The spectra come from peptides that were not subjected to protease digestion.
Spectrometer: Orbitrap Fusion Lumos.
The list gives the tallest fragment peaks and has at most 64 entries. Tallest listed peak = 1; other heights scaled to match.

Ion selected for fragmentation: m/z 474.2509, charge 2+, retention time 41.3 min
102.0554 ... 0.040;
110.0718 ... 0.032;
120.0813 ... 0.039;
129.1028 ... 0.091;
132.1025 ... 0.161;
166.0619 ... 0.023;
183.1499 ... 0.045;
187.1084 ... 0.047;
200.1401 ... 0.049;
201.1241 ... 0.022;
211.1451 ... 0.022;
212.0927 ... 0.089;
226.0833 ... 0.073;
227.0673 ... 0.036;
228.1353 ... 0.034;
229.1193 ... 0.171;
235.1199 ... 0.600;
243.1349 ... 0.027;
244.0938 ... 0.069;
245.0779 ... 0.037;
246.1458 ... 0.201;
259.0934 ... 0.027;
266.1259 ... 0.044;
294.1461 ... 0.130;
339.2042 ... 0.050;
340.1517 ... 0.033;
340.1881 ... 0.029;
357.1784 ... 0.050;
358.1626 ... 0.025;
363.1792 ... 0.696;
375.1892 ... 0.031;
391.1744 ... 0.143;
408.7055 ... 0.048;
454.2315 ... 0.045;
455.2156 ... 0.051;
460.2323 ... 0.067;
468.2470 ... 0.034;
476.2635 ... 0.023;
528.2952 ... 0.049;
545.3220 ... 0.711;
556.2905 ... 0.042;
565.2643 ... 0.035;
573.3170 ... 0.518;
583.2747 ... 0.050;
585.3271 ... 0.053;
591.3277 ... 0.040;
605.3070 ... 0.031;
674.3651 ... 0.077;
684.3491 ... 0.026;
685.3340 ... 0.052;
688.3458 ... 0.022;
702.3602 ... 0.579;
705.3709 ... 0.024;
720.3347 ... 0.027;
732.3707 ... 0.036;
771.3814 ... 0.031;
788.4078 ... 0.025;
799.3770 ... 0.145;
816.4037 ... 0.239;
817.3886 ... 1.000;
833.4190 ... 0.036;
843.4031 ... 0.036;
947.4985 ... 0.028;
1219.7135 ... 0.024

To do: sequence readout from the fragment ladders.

Since the precursor at m/z 474.2509 has charge 2+, its neutral mass is 946.487 Da.

y series, read from the C-terminus, beginning at water plus a proton (19.018):
y1 132.1025: +113.0847 = L/I
y2 246.1458: +114.0433 = N
y3 375.1892: +129.0434 = E
y5 585.3271: +210.1379 = a gap, perhaps L/I + P
From the last y ion to the intact peptide (MH+): 362.17 = residues left unassigned

In the b series, reading runs from the N-terminus and begins at a proton (1.007):
b2 235.1199: +234.1126 = a gap, perhaps A + Y, or F + S, or H + P
b3 363.1792: +128.0593 = Q
b4 460.2323: +97.0531 = P
b5 573.3170: +113.0847 = L/I
b6 702.3602: +129.0432 = E
b7 816.4037: +114.0435 = N
From the final b ion to the full peptide (MH+, water subtracted): 113.08 = L/I

These singly charged ions give only part of the sequence: <234.1126>QPLENL. Each L may be isoleucine.

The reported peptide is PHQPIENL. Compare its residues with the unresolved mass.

Gap 234.1126 -> PH (234.112)
Whole peptide: calculated 946.487 Da, measured 946.487.

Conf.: almost certain, 99%
Fragment matches: 102.0554 -> Imm-E, 110.0718 -> Imm-H, 132.1025 -> y1, 183.1499 -> PI-28 internal, 211.1451 -> PI internal, 226.0833 -> EN-18 internal, 228.1353 -> y2-18, 229.1193 -> y2-17, 235.1199 -> b2, 243.1349 -> IE internal, 244.0938 -> EN internal, 246.1458 -> y2, 266.1259 -> HQ internal, 339.2042 -> QPI internal, 340.1881 -> PIE internal, 357.1784 -> y3-18, 358.1626 -> y3-17, 363.1792 -> b3, 375.1892 -> y3, 408.7055 -> b7^2, 454.2315 -> PIEN internal, 460.2323 -> b4, 468.2470 -> QPIE internal, 476.2635 -> HQPI internal, 545.3220 -> a5, 556.2905 -> b5-17, 573.3170 -> b5, 585.3271 -> y5, 674.3651 -> a6, 684.3491 -> b6-18, 685.3340 -> b6-17, 702.3602 -> b6, 788.4078 -> a7, 799.3770 -> b7-17, 816.4037 -> b7, 833.4190 -> y7-17, 947.4985 -> parent